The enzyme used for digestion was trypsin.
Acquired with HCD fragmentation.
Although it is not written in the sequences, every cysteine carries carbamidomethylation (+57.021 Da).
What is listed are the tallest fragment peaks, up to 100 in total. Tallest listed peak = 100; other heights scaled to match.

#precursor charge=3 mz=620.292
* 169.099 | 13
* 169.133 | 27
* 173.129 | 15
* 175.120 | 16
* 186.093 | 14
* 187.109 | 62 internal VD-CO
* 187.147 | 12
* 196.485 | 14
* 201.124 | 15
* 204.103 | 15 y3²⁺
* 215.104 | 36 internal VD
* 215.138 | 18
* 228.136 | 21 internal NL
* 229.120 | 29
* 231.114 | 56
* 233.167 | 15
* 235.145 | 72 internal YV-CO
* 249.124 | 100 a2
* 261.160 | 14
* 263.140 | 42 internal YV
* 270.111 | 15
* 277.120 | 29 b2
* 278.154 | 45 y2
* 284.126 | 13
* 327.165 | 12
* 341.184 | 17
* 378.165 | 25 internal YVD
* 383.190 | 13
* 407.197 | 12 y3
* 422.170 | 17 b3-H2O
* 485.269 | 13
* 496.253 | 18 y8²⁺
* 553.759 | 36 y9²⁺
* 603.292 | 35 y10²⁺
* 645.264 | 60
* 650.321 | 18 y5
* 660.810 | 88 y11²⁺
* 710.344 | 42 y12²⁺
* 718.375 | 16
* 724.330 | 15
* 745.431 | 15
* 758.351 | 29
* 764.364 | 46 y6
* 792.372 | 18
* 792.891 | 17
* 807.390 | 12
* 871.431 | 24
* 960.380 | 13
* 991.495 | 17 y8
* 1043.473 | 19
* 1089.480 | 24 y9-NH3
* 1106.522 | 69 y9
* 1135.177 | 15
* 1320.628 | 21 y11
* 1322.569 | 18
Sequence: EFYVDVDNLNKDEMK
How sure: 0.99
Modified residues: none
Molecular formula: C81H123N19O29S
Theoretical neutral mass: 1857.8455 Da
Backbone bonds with an ion: 10 of 14
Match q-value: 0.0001